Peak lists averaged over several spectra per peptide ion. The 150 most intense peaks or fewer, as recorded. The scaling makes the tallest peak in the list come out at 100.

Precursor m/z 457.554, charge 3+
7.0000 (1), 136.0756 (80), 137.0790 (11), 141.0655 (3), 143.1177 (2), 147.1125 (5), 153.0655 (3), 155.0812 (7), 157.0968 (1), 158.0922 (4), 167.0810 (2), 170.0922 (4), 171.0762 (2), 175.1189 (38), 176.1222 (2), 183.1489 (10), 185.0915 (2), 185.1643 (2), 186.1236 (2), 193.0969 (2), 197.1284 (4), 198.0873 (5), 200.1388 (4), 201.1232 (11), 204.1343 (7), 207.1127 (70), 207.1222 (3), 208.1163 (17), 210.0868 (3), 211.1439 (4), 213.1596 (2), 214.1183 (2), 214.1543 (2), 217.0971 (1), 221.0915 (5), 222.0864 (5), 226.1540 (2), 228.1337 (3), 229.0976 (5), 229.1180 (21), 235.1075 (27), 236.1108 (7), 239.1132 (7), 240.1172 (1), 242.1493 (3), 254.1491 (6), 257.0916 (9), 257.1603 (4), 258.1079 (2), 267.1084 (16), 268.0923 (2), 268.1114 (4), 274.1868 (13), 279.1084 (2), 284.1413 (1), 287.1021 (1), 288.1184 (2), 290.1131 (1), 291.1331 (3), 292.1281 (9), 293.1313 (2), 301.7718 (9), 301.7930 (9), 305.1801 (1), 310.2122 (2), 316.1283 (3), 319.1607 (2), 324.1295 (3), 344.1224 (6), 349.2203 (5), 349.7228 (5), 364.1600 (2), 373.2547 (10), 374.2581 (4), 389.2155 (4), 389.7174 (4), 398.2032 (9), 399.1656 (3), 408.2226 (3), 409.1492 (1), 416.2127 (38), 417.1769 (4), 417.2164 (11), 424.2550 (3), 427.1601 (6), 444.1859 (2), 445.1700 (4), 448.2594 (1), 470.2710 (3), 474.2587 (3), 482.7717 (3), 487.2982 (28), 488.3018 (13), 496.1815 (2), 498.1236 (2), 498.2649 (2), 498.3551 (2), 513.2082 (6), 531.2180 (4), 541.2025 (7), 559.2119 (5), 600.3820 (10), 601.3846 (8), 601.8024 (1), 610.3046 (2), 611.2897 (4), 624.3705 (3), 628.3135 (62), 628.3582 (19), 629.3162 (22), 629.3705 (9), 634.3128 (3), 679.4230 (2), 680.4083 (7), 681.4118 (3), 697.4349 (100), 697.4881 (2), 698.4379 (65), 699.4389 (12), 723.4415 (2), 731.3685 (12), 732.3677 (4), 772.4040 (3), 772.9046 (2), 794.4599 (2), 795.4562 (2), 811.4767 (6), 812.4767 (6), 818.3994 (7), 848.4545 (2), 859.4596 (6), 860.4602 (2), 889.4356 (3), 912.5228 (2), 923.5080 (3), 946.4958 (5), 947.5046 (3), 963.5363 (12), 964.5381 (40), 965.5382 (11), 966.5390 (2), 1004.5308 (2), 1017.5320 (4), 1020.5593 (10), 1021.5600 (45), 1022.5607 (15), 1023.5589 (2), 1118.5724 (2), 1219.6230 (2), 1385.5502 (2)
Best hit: AYGST(ph)NPINVVR
ID confidence: 50%
Not ruled out: AYGS(ph)TNPINVVR [45%]
Positional isomers that this scan does not fully resolve.
Protein match: Small ribosomal subunit protein uS5 (rpsE, P0A7W1); Location: 127-138; Species: Escherichia coli
Peak annotations (first sequence): 136.08: Y immonium | 137.08: Y immonium isotope | 158.09: y1-NH3 | 175.12: y1 | 176.12: y1 isotope | 183.15: int. PI-CO | 186.12: int. NV-CO | 193.10: int. YG-CO | 200.14: int. IN-CO | 207.11: a2 | 208.12: a2 isotope | 211.14: int. PI | 214.12: int. NV | 217.10: b2-H2O | 221.09: int. YG | 228.13: int. IN | 235.11: b2 | 236.11: b2 isotope | 257.16: y2-NH3 | 274.19: y2 | 292.13: b3 | 293.13: b3 isotope | 349.22: y6++ | 373.25: y3 | 374.26: y3 isotope | 424.26: int. PINV | 470.27: y4-NH3 | 487.30: y4 | 488.30: y4 isotope | 600.38: y5 | 601.38: y5 isotope | 680.41: y6-NH3 | 681.41: y6-NH3 isotope | 697.43: y6 | 698.44: y6 isotope | 699.44: y6 2nd isotope | 811.48: y7 | 812.48: y7 isotope

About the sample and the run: The sample material stems from Escherichia coli. Fragmentation technique: HCD.